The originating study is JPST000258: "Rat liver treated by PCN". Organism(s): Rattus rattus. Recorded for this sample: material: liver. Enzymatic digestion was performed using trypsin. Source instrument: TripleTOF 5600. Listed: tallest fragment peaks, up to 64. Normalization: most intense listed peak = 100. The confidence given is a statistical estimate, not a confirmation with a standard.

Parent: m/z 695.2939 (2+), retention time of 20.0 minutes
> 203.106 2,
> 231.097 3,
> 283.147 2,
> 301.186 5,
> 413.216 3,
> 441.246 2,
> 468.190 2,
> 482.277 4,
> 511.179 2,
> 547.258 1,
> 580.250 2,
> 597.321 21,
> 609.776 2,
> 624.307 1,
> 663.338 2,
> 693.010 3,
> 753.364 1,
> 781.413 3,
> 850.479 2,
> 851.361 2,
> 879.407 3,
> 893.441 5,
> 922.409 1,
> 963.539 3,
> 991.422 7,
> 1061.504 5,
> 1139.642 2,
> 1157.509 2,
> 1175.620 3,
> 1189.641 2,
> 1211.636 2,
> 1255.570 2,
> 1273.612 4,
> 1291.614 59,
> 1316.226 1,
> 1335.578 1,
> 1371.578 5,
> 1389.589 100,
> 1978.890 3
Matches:
- TELS(+79.97)PSRAS(+79.97)PGK (confidence 90%)
Molecular formula: C51H90N16O25P2
Monoisotopic mass: 1388.5738 Da
Precursor neutral mass: 1388.573 Da
Order taken from the database: T1-E2, L3-S4, P5-R7, P10-K12
Labelled peaks:
203.106	a(2)
231.097	b(2)
301.186	y(3)
441.246	y(5)-98
468.190	y(4)
511.179	b(4)
580.250	y(10)^2+
851.361	b(7)
879.407	y(8)
922.409	b(8)
991.422	b(9)-98
1061.504	y(10)-98
1389.589	precursor